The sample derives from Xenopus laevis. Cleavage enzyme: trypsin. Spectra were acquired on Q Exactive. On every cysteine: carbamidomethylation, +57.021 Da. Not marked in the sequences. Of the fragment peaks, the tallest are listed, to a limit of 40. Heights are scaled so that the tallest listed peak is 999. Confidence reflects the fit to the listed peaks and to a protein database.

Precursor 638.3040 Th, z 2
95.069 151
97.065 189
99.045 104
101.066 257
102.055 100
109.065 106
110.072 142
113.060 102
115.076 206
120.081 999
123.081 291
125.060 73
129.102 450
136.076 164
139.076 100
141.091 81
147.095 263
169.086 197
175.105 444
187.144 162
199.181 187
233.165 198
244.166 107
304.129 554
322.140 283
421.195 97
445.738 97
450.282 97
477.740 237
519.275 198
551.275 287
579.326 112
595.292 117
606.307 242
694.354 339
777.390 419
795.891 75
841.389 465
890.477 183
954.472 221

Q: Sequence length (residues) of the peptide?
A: Residues: 10.

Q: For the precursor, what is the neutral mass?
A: 1274.593 Da, calculated as (m/z − 1.00728) × 2.

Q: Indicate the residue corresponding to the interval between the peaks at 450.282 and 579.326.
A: A gap of 129.044 fits glutamate (E), residue mass 129.043.

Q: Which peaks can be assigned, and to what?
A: y3 +FKR at 450.282 | y4 +E at 579.326 | y5 +D at 694.354 | y6 +M[Oxidation] at 841.389 | y6^2 at 421.195 | y7 +I at 954.472 | y7^2 at 477.740 | y8^2 +F at 551.275 | b3 +SSF at 322.140 | y6-CH4SO at 777.390 | y7-CH4SO at 890.477 | y7-CH4SO^2 at 445.738 | y8-CH4SO^2 at 519.275 | b3-H2O at 304.129 | parent-CH4SO^2 at 606.307 | E immonium at 102.055 | F immonium at 120.081

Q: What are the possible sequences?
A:
* SSFIM[Oxidation]DEFKR (99%)

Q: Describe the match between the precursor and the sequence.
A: Computed m/z 638.3055, giving -2.4 ppm error.

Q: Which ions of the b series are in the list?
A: b3.

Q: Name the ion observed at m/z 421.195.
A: The identity of the m/z 421.195 peak is y6^2: the last 6 residues (MDEFKR), charge 2+.